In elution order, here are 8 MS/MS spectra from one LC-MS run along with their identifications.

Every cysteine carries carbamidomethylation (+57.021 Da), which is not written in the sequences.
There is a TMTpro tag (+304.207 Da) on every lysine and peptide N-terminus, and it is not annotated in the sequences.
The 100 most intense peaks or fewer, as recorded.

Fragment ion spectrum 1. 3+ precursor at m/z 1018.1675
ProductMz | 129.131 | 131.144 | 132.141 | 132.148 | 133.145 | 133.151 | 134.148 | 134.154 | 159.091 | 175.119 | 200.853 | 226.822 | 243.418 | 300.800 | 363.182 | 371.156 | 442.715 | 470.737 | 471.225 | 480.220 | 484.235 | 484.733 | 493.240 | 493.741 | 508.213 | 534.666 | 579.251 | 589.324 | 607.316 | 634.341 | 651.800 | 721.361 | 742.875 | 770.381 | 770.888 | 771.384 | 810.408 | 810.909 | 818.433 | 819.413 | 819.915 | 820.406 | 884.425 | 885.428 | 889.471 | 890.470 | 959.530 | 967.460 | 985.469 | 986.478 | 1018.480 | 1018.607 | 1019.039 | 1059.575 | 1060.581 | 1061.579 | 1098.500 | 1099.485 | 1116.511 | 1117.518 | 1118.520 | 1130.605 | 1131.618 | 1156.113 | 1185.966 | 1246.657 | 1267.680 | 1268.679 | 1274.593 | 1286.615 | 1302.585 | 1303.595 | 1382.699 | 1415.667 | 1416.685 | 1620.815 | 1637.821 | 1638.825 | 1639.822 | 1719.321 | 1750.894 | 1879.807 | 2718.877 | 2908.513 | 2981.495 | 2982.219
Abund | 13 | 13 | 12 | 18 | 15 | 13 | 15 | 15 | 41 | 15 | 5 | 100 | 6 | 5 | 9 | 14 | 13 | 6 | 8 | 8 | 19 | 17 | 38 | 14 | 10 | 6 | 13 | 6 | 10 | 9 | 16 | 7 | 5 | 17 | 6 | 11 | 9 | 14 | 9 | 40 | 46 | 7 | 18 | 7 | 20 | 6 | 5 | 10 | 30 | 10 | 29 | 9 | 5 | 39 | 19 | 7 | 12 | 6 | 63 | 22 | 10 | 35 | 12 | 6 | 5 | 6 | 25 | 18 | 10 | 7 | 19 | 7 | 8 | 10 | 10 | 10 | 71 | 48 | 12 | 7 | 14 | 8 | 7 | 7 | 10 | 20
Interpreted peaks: 175.12 y(1), 589.32 y(5), 818.43 y(7), 889.47 y(8), 1059.58 y(10), 1130.61 y(11), 1267.68 y(12), 634.34 y(12)²⁺, 1382.70 y(13), 1637.82 y(16), 819.41 y(16)²⁺, 1750.89 y(17), 607.32 b(3), 770.38 b(4), 884.43 b(5), 985.47 b(6), 1116.51 b(7), 1302.59 b(8), 1415.67 b(9), 810.41 y(16)-H2O²⁺, 810.91 y(16)-NH3²⁺, 967.46 b(6)-H2O, 1098.50 b(7)-H2O, 1099.49 b(7)-NH3, 1274.59 a(8), 371.16 PGTD internal, 508.21 PGTDH internal, 579.25 PGTDHA internal, 159.09 imm W, 129.13 reporter, 131.14 reporter, 132.14 reporter, 132.15 reporter, 133.15 reporter, 133.15 reporter, 134.15 reporter, 134.15 reporter, 771.38 b(4)+i, 819.92 y(16)²⁺+i, 885.43 b(5)+i, 890.47 y(8)+i, 986.48 b(6)+i, 1060.58 y(10)+i, 1061.58 y(10)+2i, 1117.52 b(7)+i, 1118.52 b(7)+2i, 1131.62 y(11)+i, 1268.68 y(12)+i, 1303.60 b(8)+i, 1638.83 y(16)+i, 1639.82 y(16)+2i
Top hit: MNGYNTMWLPGTDHAGIATQSVVER (confidence 0.99)
Molecular formula: C126[13C]7H207N35[15N]2O41S2
Explained intensity: 68%
From protein: Valine--tRNA ligase (valS, Q6MQK8)
Residues the ladder does not order: M1-G3, P10-T12, G16-I17, T19-Q20, S21-E24

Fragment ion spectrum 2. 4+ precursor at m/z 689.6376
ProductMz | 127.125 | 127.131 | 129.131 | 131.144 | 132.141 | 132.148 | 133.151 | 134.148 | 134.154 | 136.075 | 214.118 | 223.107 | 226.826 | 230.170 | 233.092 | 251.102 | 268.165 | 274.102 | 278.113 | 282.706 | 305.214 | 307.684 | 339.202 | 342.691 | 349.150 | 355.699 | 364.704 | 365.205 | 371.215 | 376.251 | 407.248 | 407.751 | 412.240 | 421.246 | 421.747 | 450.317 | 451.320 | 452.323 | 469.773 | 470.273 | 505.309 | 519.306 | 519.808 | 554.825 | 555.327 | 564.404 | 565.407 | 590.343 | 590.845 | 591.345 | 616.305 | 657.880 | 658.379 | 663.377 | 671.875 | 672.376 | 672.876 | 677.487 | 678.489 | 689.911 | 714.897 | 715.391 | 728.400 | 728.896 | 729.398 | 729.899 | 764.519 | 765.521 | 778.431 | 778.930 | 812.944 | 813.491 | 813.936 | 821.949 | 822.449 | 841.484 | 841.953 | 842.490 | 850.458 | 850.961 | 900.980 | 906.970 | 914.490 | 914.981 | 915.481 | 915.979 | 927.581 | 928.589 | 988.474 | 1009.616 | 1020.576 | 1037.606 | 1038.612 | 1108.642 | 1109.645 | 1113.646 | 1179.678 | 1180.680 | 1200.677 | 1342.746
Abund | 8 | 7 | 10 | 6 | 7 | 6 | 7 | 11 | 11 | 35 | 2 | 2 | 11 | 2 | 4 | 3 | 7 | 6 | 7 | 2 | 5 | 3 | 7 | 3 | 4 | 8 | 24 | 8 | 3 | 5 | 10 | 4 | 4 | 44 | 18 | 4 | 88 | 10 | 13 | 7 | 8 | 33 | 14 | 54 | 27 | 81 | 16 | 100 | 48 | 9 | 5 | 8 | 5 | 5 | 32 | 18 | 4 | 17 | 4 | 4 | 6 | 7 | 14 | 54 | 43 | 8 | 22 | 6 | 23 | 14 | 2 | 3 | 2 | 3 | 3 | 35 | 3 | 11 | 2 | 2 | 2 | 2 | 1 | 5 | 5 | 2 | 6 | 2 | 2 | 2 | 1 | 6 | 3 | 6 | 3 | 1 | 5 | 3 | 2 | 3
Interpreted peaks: 451.32 y(1), 564.40 y(2), 282.71 y(2)²⁺, 677.49 y(3), 764.52 y(4), 927.58 y(5), 1113.65 y(7), 1200.68 y(8), 376.25 b(1), 307.68 b(3)²⁺, 728.40 b(4), 364.70 b(4)²⁺, 841.48 b(5), 421.25 b(5)²⁺, 469.77 b(6)²⁺, 1037.61 b(7), 519.31 b(7)²⁺, 1108.64 b(8), 554.83 b(8)²⁺, 1179.68 b(9), 590.34 b(9)²⁺, 1342.75 b(10), 671.88 b(10)²⁺, 728.90 b(11)²⁺, 778.43 b(12)²⁺, 821.95 b(13)²⁺, 850.46 b(14)²⁺, 914.98 b(15)²⁺, 850.96 y(13)-H2O²⁺, 900.98 y(14)-NH3²⁺, 355.70 b(4)-H2O²⁺, 412.24 b(5)-H2O²⁺, 1020.58 b(7)-NH3, 812.94 b(13)-H2O²⁺, 813.49 a(5), 1009.62 a(7), 214.12 NV internal, 223.11 YS-CO internal, 233.09 YS-H2O internal, 251.10 YS internal, 268.17 PVA internal, 274.10 SGE internal, 278.11 YN internal, 339.20 PVAA internal, 349.15 AYN internal, 616.31 PVAAYN internal, 136.08 imm Y, 305.21 intact tag, 127.13 reporter, 127.13 reporter, 129.13 reporter, 131.14 reporter, 132.14 reporter, 132.15 reporter, 133.15 reporter, 134.15 reporter, 134.15 reporter, 365.21 b(4)²⁺+i, 421.75 b(5)²⁺+i, 452.32 y(1)+i, 470.27 b(6)²⁺+i, 519.81 b(7)²⁺+i, 555.33 b(8)²⁺+i, 565.41 y(2)+i, 590.85 b(9)²⁺+i, 591.35 b(9)²⁺+2i, 672.38 b(10)²⁺+i, 672.88 b(10)²⁺+2i, 678.49 y(3)+i, 729.40 b(11)²⁺+i, 729.90 b(11)²⁺+2i, 765.52 y(4)+i, 778.93 b(12)²⁺+i, 822.45 b(13)²⁺+i, 842.49 b(5)+i, 915.48 b(15)²⁺+i, 915.98 b(15)²⁺+2i, 928.59 y(5)+i, 1038.61 b(7)+i, 1109.65 b(8)+i, 1180.68 b(9)+i
Top hit: AHTNLPVAAYNVSGEYSLIK (confidence 0.99)
Molecular formula: C113[13C]14H201N27[15N]4O36
Explained intensity: 93%
From protein: Delta-aminolevulinic acid dehydratase (hemB, Q6MHU2)
Residues the ladder does not order: H2-T3

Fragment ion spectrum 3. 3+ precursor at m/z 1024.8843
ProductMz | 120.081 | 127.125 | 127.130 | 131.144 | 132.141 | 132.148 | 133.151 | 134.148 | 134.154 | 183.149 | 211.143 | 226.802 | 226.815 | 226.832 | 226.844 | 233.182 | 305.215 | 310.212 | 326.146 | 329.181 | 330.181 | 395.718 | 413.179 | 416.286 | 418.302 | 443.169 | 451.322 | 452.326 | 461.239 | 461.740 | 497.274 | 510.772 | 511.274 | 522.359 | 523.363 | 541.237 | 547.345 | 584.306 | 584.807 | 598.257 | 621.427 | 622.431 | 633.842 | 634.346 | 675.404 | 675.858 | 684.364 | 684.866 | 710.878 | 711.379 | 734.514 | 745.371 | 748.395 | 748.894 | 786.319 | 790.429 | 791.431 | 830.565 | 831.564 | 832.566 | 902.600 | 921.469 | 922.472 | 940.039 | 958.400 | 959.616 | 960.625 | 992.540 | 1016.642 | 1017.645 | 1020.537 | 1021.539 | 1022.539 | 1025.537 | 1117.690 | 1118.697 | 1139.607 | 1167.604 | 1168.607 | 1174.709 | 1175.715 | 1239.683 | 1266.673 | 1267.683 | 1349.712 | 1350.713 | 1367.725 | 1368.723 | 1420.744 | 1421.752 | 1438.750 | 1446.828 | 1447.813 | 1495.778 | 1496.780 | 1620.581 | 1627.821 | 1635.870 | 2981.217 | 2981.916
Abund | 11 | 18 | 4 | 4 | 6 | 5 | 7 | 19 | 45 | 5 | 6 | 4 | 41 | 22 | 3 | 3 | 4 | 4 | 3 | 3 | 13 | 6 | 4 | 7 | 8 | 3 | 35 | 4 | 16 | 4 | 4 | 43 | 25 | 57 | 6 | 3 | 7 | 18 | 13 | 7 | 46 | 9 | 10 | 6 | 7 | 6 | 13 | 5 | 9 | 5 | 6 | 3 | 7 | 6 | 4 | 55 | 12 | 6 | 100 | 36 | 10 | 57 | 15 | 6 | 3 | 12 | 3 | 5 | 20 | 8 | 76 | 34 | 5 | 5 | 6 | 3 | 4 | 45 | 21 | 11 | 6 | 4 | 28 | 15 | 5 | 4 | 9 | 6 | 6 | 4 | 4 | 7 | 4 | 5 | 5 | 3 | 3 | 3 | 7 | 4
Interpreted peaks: 451.32 y(1), 522.36 y(2), 621.43 y(3), 734.51 y(4), 831.56 y(5), 416.29 y(5)²⁺, 902.60 y(6), 959.62 y(7), 1016.64 y(8), 1117.69 y(9), 1174.71 y(10), 1446.83 y(14), 418.30 b(1), 547.35 b(2), 675.40 b(4), 790.43 b(5), 921.47 b(6), 1020.54 b(7), 1167.60 b(8), 1266.67 b(9), 1367.73 b(10), 1438.75 b(11), 1495.78 b(12), 1349.71 b(10)-H2O, 1420.74 b(11)-H2O, 992.54 a(7), 1139.61 a(8), 183.15 PI-CO internal, 211.14 PI internal, 310.21 PIV internal, 329.18 VTAG internal, 120.08 imm F, 305.22 intact tag, 127.13 reporter, 127.13 reporter, 131.14 reporter, 132.14 reporter, 132.15 reporter, 133.15 reporter, 134.15 reporter, 134.15 reporter, 452.33 y(1)+i, 523.36 y(2)+i, 622.43 y(3)+i, 791.43 b(5)+i, 832.57 y(5)+i, 922.47 b(6)+i, 960.63 y(7)+i, 1017.65 y(8)+i, 1021.54 b(7)+i, 1022.54 b(7)+2i, 1118.70 y(9)+i, 1168.61 b(8)+i, 1175.72 y(10)+i, 1267.68 b(9)+i, 1350.71 b(10)-H2O+i, 1368.72 b(10)+i, 1421.75 b(11)-H2O+i, 1496.78 b(12)+i
Top hit: LEGADMVFVTAGMGGGTGTGGAPIVAK (confidence 0.99)
Molecular formula: C122[13C]14H224N30[15N]4O41S2
Explained intensity: 73%
From protein: Cell division protein FtsZ (ftsZ, Q6MIG9)
Residues the ladder does not order: G3-A4, G14-T17

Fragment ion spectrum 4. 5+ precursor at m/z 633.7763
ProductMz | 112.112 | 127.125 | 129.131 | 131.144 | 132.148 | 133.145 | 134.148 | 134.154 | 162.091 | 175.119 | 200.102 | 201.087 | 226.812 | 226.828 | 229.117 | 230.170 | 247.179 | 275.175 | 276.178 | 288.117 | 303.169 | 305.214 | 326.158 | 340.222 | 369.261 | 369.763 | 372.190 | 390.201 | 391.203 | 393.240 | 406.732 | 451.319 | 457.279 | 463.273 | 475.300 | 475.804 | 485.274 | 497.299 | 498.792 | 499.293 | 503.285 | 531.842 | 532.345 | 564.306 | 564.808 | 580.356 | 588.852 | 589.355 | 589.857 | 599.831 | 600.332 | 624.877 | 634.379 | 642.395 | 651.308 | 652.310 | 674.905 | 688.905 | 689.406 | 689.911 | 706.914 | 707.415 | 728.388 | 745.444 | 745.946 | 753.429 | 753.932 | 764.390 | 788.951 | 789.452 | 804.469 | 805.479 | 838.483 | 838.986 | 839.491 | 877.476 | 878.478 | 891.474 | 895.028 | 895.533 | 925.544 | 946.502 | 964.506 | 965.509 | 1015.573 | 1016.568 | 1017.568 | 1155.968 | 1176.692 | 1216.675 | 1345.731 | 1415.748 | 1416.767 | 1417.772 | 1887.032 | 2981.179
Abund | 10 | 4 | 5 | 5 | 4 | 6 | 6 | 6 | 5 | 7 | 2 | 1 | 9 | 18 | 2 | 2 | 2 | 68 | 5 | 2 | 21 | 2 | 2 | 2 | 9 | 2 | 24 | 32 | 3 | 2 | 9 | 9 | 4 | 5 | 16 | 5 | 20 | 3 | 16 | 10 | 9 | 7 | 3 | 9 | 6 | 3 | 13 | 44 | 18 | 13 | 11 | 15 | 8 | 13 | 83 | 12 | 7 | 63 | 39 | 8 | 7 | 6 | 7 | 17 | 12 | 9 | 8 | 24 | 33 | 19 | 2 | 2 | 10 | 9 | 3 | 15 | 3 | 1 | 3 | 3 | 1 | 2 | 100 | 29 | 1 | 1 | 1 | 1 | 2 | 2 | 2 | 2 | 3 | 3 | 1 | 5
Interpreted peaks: 175.12 y(1), 1176.69 y(7), 588.85 y(7)²⁺, 753.43 y(10)²⁺, 788.95 y(11)²⁺, 838.48 y(12)²⁺, 369.26 b(1)²⁺, 475.30 b(3)²⁺, 531.84 b(4)²⁺, 589.36 b(5)²⁺, 624.88 b(6)²⁺, 688.91 b(7)²⁺, 745.44 b(8)²⁺, 288.12 AES internal, 305.21 intact tag, 127.13 reporter, 129.13 reporter, 131.14 reporter, 132.15 reporter, 133.15 reporter, 134.15 reporter, 134.15 reporter, 369.76 b(1)²⁺+i, 475.80 b(3)²⁺+i, 532.35 b(4)²⁺+i, 589.86 b(5)²⁺+i, 689.41 b(7)²⁺+i, 689.91 b(7)²⁺+2i, 745.95 b(8)²⁺+i, 753.93 y(10)²⁺+i, 789.45 y(11)²⁺+i, 838.99 y(12)²⁺+i, 839.49 y(12)²⁺+2i
Top hit: KPDLDAQLVAESIAQQLEKR (confidence 0.99)
Molecular formula: C121[13C]21H241N31[15N]6O42
Explained intensity: 37%
From protein: Small ribosomal subunit protein uS3 (rpsC, Q6MJ20)
Residues the ladder does not order: P2-D3, E11-I13, A14-K19

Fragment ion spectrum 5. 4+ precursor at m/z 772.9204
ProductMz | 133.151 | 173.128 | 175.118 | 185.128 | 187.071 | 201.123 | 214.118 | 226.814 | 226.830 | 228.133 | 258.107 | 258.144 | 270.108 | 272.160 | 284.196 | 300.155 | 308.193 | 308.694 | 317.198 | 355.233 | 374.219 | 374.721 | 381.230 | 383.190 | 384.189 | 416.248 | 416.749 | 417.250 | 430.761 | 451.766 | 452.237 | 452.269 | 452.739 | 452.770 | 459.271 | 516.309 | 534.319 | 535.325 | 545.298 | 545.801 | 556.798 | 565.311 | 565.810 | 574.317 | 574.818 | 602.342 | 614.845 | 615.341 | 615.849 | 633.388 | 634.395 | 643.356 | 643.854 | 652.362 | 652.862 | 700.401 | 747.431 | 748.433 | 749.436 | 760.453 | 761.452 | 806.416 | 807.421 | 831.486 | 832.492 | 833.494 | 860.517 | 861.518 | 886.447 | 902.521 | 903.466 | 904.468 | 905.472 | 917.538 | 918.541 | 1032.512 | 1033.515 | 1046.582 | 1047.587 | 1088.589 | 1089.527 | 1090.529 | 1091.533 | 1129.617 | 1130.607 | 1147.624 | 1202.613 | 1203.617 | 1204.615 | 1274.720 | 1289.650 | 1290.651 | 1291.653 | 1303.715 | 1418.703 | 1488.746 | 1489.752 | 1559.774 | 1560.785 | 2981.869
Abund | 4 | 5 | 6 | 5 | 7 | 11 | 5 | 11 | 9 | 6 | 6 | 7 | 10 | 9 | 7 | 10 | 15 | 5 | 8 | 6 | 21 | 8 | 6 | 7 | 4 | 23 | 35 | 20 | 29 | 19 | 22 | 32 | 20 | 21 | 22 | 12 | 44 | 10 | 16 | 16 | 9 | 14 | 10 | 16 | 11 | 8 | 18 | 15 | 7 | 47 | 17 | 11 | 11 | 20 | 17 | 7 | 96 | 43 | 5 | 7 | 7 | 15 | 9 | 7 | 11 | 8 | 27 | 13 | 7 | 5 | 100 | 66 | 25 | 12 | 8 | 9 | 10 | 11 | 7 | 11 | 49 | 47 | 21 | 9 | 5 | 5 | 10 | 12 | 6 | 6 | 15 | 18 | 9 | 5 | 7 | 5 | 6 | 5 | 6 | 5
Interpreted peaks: 175.12 y(1), 806.42 y(7), 903.47 y(8), 452.24 y(8)²⁺, 1032.51 y(9), 1089.53 y(10), 1202.61 y(11), 1289.65 y(12), 1488.75 y(14), 1559.77 y(15), 534.32 b(3), 633.39 b(4), 747.43 b(5), 860.52 b(6), 917.54 b(7), 1046.58 b(8), 1147.62 b(9), 1303.72 b(11), 886.45 y(8)-NH3, 516.31 b(3)-H2O, 1129.62 b(9)-H2O, 173.13 TV-CO internal, 185.13 IA internal, 187.07 GE internal, 201.12 TV internal, 214.12 VN internal, 228.13 NL internal, 258.14 TVG internal, 272.16 ATV internal, 284.20 GII internal, 300.16 LGE internal, 355.23 GIIA internal, 384.19 PGTQ internal, 133.15 reporter, 452.74 y(8)²⁺+i, 535.33 b(3)+i, 634.40 b(4)+i, 748.43 b(5)+i, 749.44 b(5)+2i, 807.42 y(7)+i, 861.52 b(6)+i, 904.47 y(8)+i, 905.47 y(8)+2i, 918.54 b(7)+i, 1033.52 y(9)+i, 1047.59 b(8)+i, 1090.53 y(10)+i, 1091.53 y(10)+2i, 1203.62 y(11)+i, 1204.62 y(11)+2i, 1290.65 y(12)+i, 1291.65 y(12)+2i, 1489.75 y(14)+i, 1560.79 y(15)+i
Top hit: GATVNLGETVGIIAAQSIGEPGTQLTMR (confidence 0.99)
Molecular formula: C126[13C]7H227N35[15N]2O44S
Explained intensity: 62%
From protein: DNA-directed RNA polymerase subunit beta' (rpoC, Q6MJ10)
Residues the ladder does not order: G1-T3, V10-G11, A15-Q16, G22-M27

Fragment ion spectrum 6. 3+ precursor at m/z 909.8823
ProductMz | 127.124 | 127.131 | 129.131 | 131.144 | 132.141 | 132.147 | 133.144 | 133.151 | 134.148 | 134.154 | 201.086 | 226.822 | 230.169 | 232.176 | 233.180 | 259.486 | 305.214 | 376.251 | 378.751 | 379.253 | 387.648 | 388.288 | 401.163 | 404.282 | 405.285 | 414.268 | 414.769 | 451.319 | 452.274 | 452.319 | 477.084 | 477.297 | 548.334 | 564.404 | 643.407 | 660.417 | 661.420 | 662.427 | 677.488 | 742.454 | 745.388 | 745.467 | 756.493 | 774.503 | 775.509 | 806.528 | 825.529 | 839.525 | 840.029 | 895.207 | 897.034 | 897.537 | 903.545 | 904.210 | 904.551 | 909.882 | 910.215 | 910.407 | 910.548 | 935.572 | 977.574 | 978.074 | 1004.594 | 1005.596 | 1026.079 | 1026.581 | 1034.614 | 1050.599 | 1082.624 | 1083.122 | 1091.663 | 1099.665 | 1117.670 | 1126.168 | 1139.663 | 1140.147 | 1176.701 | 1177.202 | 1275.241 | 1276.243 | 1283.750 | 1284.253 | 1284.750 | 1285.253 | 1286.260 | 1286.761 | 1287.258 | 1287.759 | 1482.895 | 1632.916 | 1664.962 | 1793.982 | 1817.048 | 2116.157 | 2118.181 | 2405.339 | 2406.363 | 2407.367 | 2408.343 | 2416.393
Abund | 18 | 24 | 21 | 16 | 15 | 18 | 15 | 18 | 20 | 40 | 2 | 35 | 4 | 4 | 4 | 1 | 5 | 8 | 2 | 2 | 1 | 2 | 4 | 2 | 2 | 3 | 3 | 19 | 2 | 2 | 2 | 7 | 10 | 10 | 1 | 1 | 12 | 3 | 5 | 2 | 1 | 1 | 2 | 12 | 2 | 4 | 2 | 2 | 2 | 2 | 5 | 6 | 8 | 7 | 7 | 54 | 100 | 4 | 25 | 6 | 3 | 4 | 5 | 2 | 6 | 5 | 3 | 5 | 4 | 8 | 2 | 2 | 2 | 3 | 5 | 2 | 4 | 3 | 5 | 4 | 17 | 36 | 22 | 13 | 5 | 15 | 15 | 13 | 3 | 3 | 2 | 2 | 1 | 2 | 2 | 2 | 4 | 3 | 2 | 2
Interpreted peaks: 451.32 y(1), 564.40 y(2), 677.49 y(3), 806.53 y(4), 935.57 y(5), 1050.60 y(6), 1482.90 y(7), 977.57 y(11)²⁺, 1126.17 y(14)²⁺, 1176.70 y(15)²⁺, 376.25 b(1), 477.30 b(2), 548.33 b(3), 661.42 b(4), 774.50 b(5), 903.55 b(6), 1004.59 b(7), 1117.67 b(8), 839.53 b(10)²⁺, 897.03 b(11)²⁺, 1026.08 b(13)²⁺, 1082.62 b(14)²⁺, 643.41 b(4)-H2O, 756.49 b(5)-H2O, 1099.67 b(8)-H2O, 904.21 parent-NH3³⁺, 909.88 parent³⁺, 305.21 intact tag, 127.12 reporter, 127.13 reporter, 129.13 reporter, 131.14 reporter, 132.14 reporter, 132.15 reporter, 133.14 reporter, 133.15 reporter, 134.15 reporter, 134.15 reporter, 452.32 y(1)+i, 662.43 b(4)+i, 775.51 b(5)+i, 840.03 b(10)²⁺+i, 897.54 b(11)²⁺+i, 904.55 parent-NH3³⁺+i, 910.22 parent³⁺+i, 910.55 parent³⁺+2i, 978.07 y(11)²⁺+i, 1005.60 b(7)+i, 1026.58 b(13)²⁺+i, 1083.12 b(14)²⁺+i, 1177.20 y(15)²⁺+i
Top hit: ATALIETLQKDEELLK (confidence 0.99)
Molecular formula: C104[13C]21H214N22[15N]6O37
Explained intensity: 69%
From protein: Uncharacterized protein (Bd0095, Q6MRI4)
Residues the ladder does not order: none

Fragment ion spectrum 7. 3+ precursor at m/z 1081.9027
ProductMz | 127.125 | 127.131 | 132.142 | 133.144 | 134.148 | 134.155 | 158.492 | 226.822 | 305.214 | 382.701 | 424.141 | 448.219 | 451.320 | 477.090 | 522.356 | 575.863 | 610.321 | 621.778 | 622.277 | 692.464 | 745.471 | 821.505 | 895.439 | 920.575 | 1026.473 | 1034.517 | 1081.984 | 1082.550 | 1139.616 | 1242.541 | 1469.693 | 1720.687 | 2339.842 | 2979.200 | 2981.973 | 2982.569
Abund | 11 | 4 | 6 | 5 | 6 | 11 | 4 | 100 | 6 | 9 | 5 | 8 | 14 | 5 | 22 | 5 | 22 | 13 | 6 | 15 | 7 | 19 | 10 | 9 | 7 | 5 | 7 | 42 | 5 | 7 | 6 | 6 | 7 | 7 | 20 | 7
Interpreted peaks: 451.32 y(1), 522.36 y(2), 692.46 y(4), 821.51 y(5), 920.58 y(6), 610.32 b(3), 895.44 b(6), 1026.47 b(7), 1242.54 b(9), 305.21 intact tag, 127.13 reporter, 127.13 reporter, 132.14 reporter, 133.14 reporter, 134.15 reporter, 134.16 reporter
Top hit: ASM(ox)PGMMDTILNLGLNDQTVEGLAK (confidence 0.90)
Molecular formula: C126[13C]14H237N31[15N]4O45S3
Explained intensity: 39%
From protein: Pyruvate, phosphate dikinase (ppdK, Q6MNT6)
Residues the ladder does not order: A1-M3, P4-M6, D8-T9, I10-T19, G22-L23

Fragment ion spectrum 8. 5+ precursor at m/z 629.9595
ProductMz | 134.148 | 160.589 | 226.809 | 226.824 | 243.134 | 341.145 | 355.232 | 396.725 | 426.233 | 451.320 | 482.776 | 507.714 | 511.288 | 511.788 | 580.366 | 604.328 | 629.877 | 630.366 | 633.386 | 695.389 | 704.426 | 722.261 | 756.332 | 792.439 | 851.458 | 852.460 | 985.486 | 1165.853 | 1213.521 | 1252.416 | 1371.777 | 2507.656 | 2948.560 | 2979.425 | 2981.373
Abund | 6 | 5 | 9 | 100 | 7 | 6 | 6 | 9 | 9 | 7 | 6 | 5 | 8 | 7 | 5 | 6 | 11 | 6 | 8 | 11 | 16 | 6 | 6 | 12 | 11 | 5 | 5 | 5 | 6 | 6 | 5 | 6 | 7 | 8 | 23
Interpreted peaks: 451.32 y(1), 580.37 y(2), 695.39 y(3), 792.44 y(4), 396.73 y(4)²⁺, 633.39 b(4), 704.43 b(5), 851.46 b(6), 1371.78 y(9)-NH3, 341.15 DQP internal, 355.23 ILQ internal, 134.15 reporter, 852.46 b(6)+i
Top hit: IASGAM(ox)LGADQPVILQLLEIPDEK (confidence 0.90)
Molecular formula: C128[13C]14H239N29[15N]4O43S
Explained intensity: 30%
From protein: Malate dehydrogenase (mdh, P61973)
Residues the ladder does not order: I1-G4, L7-I20

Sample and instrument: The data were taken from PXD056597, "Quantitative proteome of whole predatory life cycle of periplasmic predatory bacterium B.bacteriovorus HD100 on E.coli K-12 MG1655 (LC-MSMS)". Taxonomy: Bdellovibrio bacteriovorus HD100. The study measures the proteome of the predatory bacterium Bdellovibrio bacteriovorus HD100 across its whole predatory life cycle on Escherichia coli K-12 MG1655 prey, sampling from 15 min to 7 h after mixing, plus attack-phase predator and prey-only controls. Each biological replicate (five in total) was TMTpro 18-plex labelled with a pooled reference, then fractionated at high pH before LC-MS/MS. Recorded for this sample: strain: HD100 and K-12 MG1655; material: cell pellet; genotype: wild type; medium: Ca/HEPES buffer. Peptides were produced with trypsin as the protease. Acquisition instrument: Orbitrap Fusion Lumos.